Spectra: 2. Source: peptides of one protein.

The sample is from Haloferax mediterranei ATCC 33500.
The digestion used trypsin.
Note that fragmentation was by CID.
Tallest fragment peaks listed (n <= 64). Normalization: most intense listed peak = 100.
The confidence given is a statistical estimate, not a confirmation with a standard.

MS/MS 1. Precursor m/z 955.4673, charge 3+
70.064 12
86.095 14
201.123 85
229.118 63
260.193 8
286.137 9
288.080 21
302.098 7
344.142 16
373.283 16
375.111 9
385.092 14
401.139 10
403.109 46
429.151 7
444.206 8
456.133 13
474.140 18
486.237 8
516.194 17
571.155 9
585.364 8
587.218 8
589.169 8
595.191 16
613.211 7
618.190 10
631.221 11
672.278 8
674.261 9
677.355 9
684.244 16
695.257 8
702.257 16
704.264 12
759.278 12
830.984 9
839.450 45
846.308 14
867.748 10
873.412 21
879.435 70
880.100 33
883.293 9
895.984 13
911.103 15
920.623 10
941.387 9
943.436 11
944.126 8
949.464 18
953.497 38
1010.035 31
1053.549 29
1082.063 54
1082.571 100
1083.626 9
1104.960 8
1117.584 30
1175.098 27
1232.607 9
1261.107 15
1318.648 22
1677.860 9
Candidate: DLN(deam)GDDAGSIDLPEVFETAYRPDLIK [0.99]
Explained peaks:
70.064 12 immonium P
86.095 14 immonium L/I
201.123 85 a2
229.118 63 b2
260.193 8 y2
286.137 9 internal LN(deam)G
288.080 21 internal N(deam)GD
302.098 7 internal DDA
344.142 16 b3
373.283 16 y3
375.111 9 n/a
385.092 14 n/a
401.139 10 n/a
403.109 46 internal N(deam)GDD
429.151 7 n/a
444.206 8 n/a
456.133 13 n/a
474.140 18 n/a
486.237 8 n/a
516.194 17 b5
571.155 9 n/a
585.364 8 y5
587.218 8 n/a
589.169 8 n/a
595.191 16 n/a
613.211 7 b6-H2O
618.190 10 n/a
631.221 11 b6
672.278 8 n/a
674.261 9 a7
677.355 9 n/a
684.244 16 b7-H2O
695.257 8 n/a
702.257 16 b7
704.264 12 n/a
759.278 12 b8
830.984 9 n/a
839.450 45 y14^2+
846.308 14 b9
867.748 10 n/a
873.412 21 n/a
879.435 70 n/a
880.100 33 n/a
883.293 9 n/a
895.984 13 y15^2+
911.103 15 n/a
920.623 10 n/a
941.387 9 b10-H2O
943.436 11 n/a
944.126 8 n/a
949.464 18 precursor-H2O^3+
953.497 38 y16^2+
1010.035 31 y17^2+
1053.549 29 y18^2+
1082.063 54 y19^2+
1082.571 100 y19^2+ iso1
1083.626 9 n/a
1104.960 8 n/a
1117.584 30 y20^2+
1175.098 27 y21^2+
1232.607 9 y22^2+
1261.107 15 y23^2+
1318.648 22 y24^2+
1677.860 9 y14

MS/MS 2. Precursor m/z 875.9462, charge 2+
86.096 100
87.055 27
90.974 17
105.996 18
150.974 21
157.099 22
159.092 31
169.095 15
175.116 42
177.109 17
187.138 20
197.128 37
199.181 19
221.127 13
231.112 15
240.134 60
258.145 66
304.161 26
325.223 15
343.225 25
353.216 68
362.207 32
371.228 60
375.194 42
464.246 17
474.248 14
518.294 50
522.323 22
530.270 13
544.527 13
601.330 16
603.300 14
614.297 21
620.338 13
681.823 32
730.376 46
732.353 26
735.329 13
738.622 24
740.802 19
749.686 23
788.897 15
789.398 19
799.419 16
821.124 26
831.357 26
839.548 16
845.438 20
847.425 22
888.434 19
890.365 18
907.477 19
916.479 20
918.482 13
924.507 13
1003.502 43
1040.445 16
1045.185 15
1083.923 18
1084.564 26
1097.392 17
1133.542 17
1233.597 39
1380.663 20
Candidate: (carb)-LTLFTESAIEEVAER [0.90]
Explained peaks:
86.096 100 immonium L/I
87.055 27 n/a
90.974 17 n/a
105.996 18 n/a
150.974 21 n/a
157.099 22 b1
159.092 31 n/a
169.095 15 n/a
175.116 42 y1
177.109 17 n/a
187.138 20 n/a
197.128 37 n/a
199.181 19 n/a
221.127 13 n/a
231.112 15 n/a
240.134 60 b2-H2O
258.145 66 b2
304.161 26 y2
325.223 15 n/a
343.225 25 n/a
353.216 68 b3-H2O
362.207 32 internal TLF
371.228 60 b3
375.194 42 y3
464.246 17 n/a
474.248 14 n/a
518.294 50 b4
522.323 22 n/a
530.270 13 n/a
544.527 13 n/a
601.330 16 b5-H2O
603.300 14 y5
614.297 21 n/a
620.338 13 n/a
681.823 32 y12-H2O^2+
730.376 46 b6-H2O
732.353 26 y6
735.329 13 n/a
738.622 24 n/a
740.802 19 n/a
749.686 23 n/a
788.897 15 y14-H2O^2+
789.398 19 y14-NH3^2+
799.419 16 n/a
821.124 26 n/a
831.357 26 n/a
839.548 16 n/a
845.438 20 y7
847.425 22 n/a
888.434 19 b8-H2O
890.365 18 n/a
907.477 19 n/a
916.479 20 y8
918.482 13 n/a
924.507 13 n/a
1003.502 43 y9
1040.445 16 n/a
1045.185 15 n/a
1083.923 18 n/a
1084.564 26 n/a
1097.392 17 n/a
1133.542 17 n/a
1233.597 39 y11
1380.663 20 y12

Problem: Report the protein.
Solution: Large ribosomal subunit protein uL4 (rpl4LP, I3R7Q8).

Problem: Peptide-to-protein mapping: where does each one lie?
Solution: DLNGDDAGSIDLPEVFETAYRPDLIK (7-32), LTLFTESAIEEVAER (234-248).

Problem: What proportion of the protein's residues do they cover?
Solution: The protein has 248 residues and they cover 41 of them (17%).